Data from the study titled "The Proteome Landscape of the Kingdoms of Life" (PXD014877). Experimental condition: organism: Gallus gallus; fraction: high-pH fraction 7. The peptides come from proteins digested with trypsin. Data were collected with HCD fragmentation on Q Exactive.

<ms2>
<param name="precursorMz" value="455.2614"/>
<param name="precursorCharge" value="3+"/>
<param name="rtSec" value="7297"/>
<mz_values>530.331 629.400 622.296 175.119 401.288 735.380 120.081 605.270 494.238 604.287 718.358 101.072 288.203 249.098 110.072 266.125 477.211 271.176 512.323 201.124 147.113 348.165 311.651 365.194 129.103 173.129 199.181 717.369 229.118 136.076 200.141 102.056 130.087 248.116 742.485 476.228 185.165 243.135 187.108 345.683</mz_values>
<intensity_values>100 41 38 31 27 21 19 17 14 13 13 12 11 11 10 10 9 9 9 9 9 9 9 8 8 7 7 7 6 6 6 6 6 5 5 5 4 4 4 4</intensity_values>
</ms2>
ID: QHVEQLVELIR
Estimated confidence: secure
Mods: none
Chemical formula: C60H102N18O18
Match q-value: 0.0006
Precursor neutral mass: 1362.762 Da
Stretches of unproven order: Q1-H2
Peak assignments: {"a(1)": 101.072, "E immonium": 102.056, "H immonium": 110.072, "y(1)": 175.119, "internal VE-28": 201.124, "internal VE": 229.118, "internal EL": 243.135, "b(2)-18": 248.116, "b(2)-17": 249.098, "b(2)": 266.125, "y(2)-17": 271.176, "y(2)": 288.203, "b(5)(2+)": 311.651, "b(3)-17": 348.165, "b(3)": 365.194, "y(3)": 401.288, "b(4)-18": 476.228, "b(4)-17": 477.211, "b(4)": 494.238, "y(4)-18": 512.323, "y(4)": 530.331, "b(5)-18": 604.287, "b(5)-17": 605.270, "b(5)": 622.296, "y(5)": 629.400, "b(6)-18": 717.369, "b(6)-17": 718.358, "b(6)": 735.380, "y(6)": 742.485}